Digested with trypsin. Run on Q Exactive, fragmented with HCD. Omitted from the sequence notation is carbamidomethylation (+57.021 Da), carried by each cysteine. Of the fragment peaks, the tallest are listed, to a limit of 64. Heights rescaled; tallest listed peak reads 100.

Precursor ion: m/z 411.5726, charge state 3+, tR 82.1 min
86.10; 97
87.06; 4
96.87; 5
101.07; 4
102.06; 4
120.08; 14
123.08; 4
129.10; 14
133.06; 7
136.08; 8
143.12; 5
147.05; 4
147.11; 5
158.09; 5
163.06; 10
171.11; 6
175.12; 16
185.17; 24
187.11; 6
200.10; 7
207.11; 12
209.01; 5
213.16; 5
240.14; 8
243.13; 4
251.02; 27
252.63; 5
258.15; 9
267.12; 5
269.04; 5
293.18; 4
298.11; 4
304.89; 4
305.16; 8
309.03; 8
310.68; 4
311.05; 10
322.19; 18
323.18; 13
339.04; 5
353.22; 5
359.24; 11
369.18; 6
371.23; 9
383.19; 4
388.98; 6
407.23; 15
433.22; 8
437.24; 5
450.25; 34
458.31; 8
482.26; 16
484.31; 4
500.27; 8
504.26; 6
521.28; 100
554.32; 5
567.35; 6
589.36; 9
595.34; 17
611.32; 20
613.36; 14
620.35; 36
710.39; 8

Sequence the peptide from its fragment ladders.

The precursor has m/z 411.5726 and charge 3+, which gives a neutral mass of 1231.696 Da.

y ions read from the C-terminal end; the starting point is water plus a proton (19.018):
y1 175.12: +156.10 = R
y2 322.19: +147.07 = F
y3 450.25: +128.06 = Q
y4 521.28: +71.03 = A
y5 620.35: +99.07 = V
Interval from the last y ion to the full peptide (MH+): 612.35 = a gap, left open

Series: b; read from: N-terminus; start: a proton (1.007):
b2 258.15: +257.14 = perhaps E + K, or R + T (order unknown)
b4 500.27: +242.12 = perhaps E + L/I, or K + N, or N + Q (order unknown)
b5 613.36: +113.09 = L/I

So far the sequence reads <gap 257.14><gap 242.12>LVAQFR, with masses in place of the unread parts. I and L are not distinguished.

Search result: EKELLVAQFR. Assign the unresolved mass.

- EK: calculated 257.138, observed 257.14
- EL: calculated 242.127, observed 242.12
The whole peptide comes to 1231.692 Da, against 1231.696 measured.

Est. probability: 99%
Explained peaks: {"imm L/I": 86.10, "imm Q": 101.07, "a1": 102.06, "imm F": 120.08, "int VA-CO": 143.12, "y1-NH3": 158.09, "int VA": 171.11, "y1": 175.12, "int LV-CO": 185.17, "int AQ": 200.10, "int LV": 213.16, "b2-H2O": 240.14, "int EL": 243.13, "y4-NH3++": 252.63, "b2": 258.15, "y2-NH3": 305.16, "y5++": 310.68, "y2": 322.19, "int KEL-H2O": 353.22, "b3-H2O": 369.18, "int KEL": 371.23, "y3-NH3": 433.22, "y3": 450.25, "b4-H2O": 482.26, "int KELL": 484.31, "b4": 500.27, "y4-NH3": 504.26, "y4": 521.28, "b5-H2O": 595.34, "b5": 613.36, "y5": 620.35}